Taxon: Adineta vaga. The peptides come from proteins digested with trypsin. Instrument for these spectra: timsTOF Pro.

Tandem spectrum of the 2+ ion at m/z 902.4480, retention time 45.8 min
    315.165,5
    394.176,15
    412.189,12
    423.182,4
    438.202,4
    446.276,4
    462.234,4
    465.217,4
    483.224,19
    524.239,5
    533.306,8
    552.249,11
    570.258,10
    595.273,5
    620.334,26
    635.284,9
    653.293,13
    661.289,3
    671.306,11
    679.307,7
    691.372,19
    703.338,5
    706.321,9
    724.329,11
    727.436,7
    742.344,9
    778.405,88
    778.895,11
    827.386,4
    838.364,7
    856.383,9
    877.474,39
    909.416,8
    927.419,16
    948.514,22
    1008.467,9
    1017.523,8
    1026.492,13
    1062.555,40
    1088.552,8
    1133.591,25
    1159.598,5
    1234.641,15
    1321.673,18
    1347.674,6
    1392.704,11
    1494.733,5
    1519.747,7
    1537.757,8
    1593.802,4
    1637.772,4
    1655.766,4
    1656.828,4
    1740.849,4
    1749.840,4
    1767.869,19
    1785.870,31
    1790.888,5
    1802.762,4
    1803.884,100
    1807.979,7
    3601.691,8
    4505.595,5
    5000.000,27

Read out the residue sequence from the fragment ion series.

The precursor at m/z 902.4480, charge 2+, has a neutral mass of 1802.881 Da.

The y-ion series, read from the C-terminus, with a start of 19.018 (water plus a proton):
y? 446.276: +427.258 = an open gap
y? 533.306: +87.030 = S
y? 620.334: +87.028 = S
y? 691.372: +71.038 = A
y? 778.405: +87.033 = S
y? 877.474: +99.069 = V
y? 948.514: +71.040 = A
y? 1062.555: +114.041 = N
y? 1133.591: +71.036 = A
y? 1234.641: +101.050 = T
y? 1321.673: +87.032 = S
y? 1392.704: +71.031 = A
y? 1656.828: +264.124 = a mass that would fit T + Y
Interval from the last y ion to the full peptide (MH+): 147.06 = F

b series, N-terminal end first, starting from the mass of a proton (1.007):
b? 412.189: +411.182 = an open gap
b? 483.224: +71.035 = A
b? 570.258: +87.034 = S
b? 671.306: +101.048 = T
b? 742.344: +71.038 = A
b? 856.383: +114.039 = N
b? 927.419: +71.036 = A
b? 1026.492: +99.073 = V

Result: F[264.124 Da]ASTANAVSASS[427.258 Da], incomplete where a mass is shown.

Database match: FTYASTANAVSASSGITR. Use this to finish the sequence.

TY weighs 264.111, for the gap of 264.124.
GITR weighs 427.254, for the gap of 427.258.
The peptide's calculated mass is 1802.880 Da.

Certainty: 99%
Interpreted peaks:
m/z 446.276: y4
m/z 533.306: y5
m/z 620.334: y6
m/z 691.372: y7
m/z 778.405: y8
m/z 877.474: y9
m/z 948.514: y10
m/z 1062.555: y11
m/z 1133.591: y12
m/z 1234.641: y13
m/z 1321.673: y14
m/z 1392.704: y15
m/z 1656.828: y17
m/z 412.189: b3
m/z 483.224: b4
m/z 570.258: b5
m/z 671.306: b6
m/z 742.344: b7
m/z 856.383: b8
m/z 927.419: b9
m/z 1026.492: b10
m/z 1537.757: y16-H2O
m/z 394.176: b3-H2O
m/z 465.217: b4-H2O
m/z 552.249: b5-H2O
m/z 653.293: b6-H2O
m/z 724.329: b7-H2O
m/z 838.364: b8-H2O
m/z 909.416: b9-H2O
m/z 1008.467: b10-H2O
m/z 1803.884: parent